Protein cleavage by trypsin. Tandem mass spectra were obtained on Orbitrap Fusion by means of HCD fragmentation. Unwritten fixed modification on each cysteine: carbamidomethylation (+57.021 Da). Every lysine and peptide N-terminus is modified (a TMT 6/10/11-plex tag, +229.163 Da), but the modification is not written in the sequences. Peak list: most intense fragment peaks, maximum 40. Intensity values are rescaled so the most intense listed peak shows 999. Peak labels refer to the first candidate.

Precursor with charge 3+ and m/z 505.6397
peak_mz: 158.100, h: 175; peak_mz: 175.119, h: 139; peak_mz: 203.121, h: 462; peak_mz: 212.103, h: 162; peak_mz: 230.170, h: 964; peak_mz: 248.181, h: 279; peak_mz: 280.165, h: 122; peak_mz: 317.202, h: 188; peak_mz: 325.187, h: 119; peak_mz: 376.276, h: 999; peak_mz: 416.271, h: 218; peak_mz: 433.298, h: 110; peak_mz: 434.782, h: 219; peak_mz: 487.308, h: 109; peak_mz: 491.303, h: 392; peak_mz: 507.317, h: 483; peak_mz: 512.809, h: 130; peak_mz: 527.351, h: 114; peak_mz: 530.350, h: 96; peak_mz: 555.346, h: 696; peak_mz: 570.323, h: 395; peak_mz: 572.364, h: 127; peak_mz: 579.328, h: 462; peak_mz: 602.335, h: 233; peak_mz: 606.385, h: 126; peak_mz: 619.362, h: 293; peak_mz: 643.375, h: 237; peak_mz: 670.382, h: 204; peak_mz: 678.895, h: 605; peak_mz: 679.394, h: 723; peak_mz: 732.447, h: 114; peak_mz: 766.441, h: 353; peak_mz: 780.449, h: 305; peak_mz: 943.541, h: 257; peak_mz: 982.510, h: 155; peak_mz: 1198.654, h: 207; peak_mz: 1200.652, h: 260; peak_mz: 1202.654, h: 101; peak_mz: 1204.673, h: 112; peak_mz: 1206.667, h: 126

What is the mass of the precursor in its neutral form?
The calculation (m/z − 1.00728) × 3 returns 1513.897 Da.

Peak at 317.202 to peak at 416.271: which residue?
Here the gap is 99.069, a match for valine (V) with its residue mass of 99.068.

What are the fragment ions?
230.17	intact tag
317.20	b1
325.19	int(PNL)
376.28	y1
416.27	b2
491.30	y2
512.81	b7(2+)
555.35	b3-NH3
570.32	b8(2+)
602.34	y3-NH3
619.36	y3
732.45	y4
766.44	b5-NH3
943.54	y6

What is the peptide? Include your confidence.
SVRPNLQDK (0.99)

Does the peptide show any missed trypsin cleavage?
The peptide contains none.

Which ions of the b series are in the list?
b1, b2, b7 and b8.

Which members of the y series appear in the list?
y1, y2, y3, y4 and y6.